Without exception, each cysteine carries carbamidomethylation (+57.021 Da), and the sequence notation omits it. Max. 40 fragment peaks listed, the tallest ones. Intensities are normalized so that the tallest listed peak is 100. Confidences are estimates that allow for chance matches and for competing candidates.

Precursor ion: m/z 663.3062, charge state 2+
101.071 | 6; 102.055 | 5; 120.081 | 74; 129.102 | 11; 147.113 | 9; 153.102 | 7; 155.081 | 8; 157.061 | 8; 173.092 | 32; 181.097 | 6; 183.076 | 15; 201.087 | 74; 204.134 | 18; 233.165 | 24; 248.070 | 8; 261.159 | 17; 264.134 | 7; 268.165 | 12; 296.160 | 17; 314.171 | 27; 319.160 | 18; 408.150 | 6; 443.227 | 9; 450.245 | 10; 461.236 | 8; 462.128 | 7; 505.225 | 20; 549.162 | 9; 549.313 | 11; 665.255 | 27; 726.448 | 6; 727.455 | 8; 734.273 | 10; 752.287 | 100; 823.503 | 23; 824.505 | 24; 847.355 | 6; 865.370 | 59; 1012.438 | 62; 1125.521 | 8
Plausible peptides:
1) EAIFLSCGEDGK, 99%
PTMs: only the fixed ones
Calculated mass: 1324.5969 Da
Mass error: +0.7 ppm
Share of listed intensity explained: 81%
Order not fixed by the main ion series: E1-A2, G8-E9
Matched peaks: 147.11 (y1 +K), 204.13 (y2 +G), 319.16 (y3 +D), 505.23 (y5 +GE), 665.26 (y6 +C), 752.29 (y7 +S), 865.37 (y8 +L), 1012.44 (y9 +F), 1125.52 (y10 +I), 201.09 (b2 +EA), 314.17 (b3 +I), 461.24 (b4 +F), 129.10 (y1-H2O), 734.27 (y7-H2O), 847.36 (y8-H2O), 183.08 (b2-H2O), 296.16 (b3-H2O), 443.23 (b4-H2O), 102.06 (a1), 173.09 (a2), 233.17 (internal IF-CO), 248.07 (internal SC), 261.16 (internal IF), 462.13 (internal CGED), 120.08 (imm(F))

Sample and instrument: This one is from Xenopus tropicalis. Recorded for this sample: material: whole embryo lysate, soluble fraction; genotype: mink1 crispant; treatment: Cas9 with mink1 sgRNA injection; time: stage 11.5. Mass spectrometer: LTQ Orbitrap Elite.